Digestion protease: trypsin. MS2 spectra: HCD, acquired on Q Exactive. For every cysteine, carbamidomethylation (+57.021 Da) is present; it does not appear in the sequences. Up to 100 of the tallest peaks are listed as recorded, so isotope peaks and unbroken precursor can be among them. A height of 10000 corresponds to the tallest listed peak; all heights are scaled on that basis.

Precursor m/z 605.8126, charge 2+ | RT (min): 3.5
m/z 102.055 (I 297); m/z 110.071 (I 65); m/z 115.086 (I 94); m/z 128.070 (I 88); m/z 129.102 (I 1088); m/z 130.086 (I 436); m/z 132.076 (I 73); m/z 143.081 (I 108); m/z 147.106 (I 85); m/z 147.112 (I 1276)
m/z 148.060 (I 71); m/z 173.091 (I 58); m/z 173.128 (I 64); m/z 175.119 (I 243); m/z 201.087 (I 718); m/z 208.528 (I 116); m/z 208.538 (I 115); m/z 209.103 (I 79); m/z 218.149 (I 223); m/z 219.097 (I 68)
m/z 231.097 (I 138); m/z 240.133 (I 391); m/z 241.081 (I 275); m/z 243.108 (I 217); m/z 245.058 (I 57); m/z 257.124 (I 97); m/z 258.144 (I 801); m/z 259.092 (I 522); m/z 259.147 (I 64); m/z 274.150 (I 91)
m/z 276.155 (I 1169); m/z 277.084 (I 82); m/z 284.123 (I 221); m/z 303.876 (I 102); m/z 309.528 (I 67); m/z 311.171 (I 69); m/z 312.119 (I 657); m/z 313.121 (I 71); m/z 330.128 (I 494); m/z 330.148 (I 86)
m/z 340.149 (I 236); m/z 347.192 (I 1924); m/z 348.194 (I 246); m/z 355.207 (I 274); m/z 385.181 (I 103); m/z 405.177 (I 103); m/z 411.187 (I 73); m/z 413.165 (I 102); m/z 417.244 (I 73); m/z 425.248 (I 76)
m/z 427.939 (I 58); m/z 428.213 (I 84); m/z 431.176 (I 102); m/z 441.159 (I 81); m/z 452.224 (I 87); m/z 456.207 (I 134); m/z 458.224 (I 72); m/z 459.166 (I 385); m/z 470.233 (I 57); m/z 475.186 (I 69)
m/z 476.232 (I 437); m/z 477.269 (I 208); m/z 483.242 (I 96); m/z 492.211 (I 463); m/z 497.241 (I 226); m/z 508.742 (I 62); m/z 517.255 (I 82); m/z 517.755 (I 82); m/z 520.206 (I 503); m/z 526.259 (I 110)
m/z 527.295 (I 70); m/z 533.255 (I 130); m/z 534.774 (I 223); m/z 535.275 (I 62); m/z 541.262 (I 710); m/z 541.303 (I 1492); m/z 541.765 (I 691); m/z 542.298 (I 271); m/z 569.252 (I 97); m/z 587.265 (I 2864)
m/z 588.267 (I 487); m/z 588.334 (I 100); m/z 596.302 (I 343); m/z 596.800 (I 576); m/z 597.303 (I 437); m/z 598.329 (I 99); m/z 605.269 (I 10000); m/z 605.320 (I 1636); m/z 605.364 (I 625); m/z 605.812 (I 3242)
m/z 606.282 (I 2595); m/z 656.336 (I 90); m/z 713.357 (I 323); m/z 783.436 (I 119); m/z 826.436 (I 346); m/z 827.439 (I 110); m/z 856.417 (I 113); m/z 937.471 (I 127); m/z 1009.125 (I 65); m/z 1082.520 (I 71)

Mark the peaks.
y1+ +K = 147.11, y2+ +A = 218.15, y3+ +H = 355.21, y4+ +D = 470.23, y5+ +K = 598.33, y6+ +D = 713.36, y7+ +L = 826.44, y9++ +NQ = 534.77, b2+ +AA = 143.08, b3+ +N = 257.12, b4+ +Q = 385.18, b8+ = 856.42, b9++ +H = 497.24, y1-H2O+ = 129.10, y1-NH3+ = 130.09, y4-H2O+ = 452.22, y8-NH3+ = 937.47, y9-NH3++ = 526.26, a2+ = 115.09, precursor-H2O++ = 596.80, precursor++ = 605.81, imm. H = 110.07, y9++ M+1 = 535.28, precursor-H2O++ M+1 = 597.30, y7+ M+1 = 827.44

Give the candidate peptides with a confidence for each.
{"AANQLDKDHAK": 0.99}

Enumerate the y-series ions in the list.
y1, y2, y3, y4, y5, y6, y7 and y9.

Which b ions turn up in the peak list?
b2, b3, b4, b8 and b9.

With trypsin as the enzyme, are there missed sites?
1 missed: after K7.